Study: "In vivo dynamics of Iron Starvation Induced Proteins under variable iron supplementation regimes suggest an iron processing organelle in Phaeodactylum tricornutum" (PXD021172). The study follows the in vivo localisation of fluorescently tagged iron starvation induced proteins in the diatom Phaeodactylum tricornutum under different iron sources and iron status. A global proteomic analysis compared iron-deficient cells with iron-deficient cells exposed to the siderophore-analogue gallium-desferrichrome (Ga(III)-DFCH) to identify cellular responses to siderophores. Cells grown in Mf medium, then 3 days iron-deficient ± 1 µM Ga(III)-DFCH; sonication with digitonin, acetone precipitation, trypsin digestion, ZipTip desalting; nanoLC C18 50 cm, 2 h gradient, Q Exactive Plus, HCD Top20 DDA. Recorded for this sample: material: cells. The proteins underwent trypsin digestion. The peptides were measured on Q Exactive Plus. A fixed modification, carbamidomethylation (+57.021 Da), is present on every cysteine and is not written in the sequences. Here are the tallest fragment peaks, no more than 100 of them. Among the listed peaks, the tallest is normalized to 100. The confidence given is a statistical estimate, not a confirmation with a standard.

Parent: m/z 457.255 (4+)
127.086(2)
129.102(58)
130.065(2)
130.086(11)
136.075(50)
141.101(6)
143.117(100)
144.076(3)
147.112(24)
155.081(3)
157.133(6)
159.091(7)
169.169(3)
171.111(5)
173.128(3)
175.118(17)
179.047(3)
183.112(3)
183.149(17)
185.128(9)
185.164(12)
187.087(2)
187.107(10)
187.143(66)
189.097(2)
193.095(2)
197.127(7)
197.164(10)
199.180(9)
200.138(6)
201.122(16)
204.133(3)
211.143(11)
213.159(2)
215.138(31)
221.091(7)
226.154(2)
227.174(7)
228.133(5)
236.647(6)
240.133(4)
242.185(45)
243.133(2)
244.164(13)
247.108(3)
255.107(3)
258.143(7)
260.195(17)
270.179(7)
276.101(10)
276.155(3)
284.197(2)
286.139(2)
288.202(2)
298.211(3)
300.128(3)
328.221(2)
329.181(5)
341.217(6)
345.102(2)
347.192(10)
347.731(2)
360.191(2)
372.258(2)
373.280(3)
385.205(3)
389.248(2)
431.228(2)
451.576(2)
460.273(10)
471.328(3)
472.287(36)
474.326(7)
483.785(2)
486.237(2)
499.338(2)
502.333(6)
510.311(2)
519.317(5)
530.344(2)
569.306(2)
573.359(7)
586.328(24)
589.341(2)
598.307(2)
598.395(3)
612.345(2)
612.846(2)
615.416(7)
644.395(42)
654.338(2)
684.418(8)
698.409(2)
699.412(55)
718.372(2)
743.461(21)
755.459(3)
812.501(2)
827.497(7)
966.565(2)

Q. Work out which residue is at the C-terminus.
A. Lysine [K].

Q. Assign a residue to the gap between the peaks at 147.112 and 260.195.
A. Subtraction gives 113.083, which matches the residue mass of leucine or isoleucine (L/I) (113.084).

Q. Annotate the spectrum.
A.
- y1-18, 129.102
- y1-17, 130.086
- imm. Y, 136.075
- y1, 147.112
- b2-17, 183.112
- y3^2, 187.143
- b2, 200.138
- y2-18, 242.185
- y2, 260.195
- b3, 329.181
- y3, 373.280
- y4, 474.326
- b6, 718.372

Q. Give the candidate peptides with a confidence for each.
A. AKELFEKDVEYTILK (secure)
Another precursor seems to contribute: TLLNPLSR (2+), giving y1 175.118, b2 215.138, b3 328.221, y4 472.287, y5 586.328, y6 699.412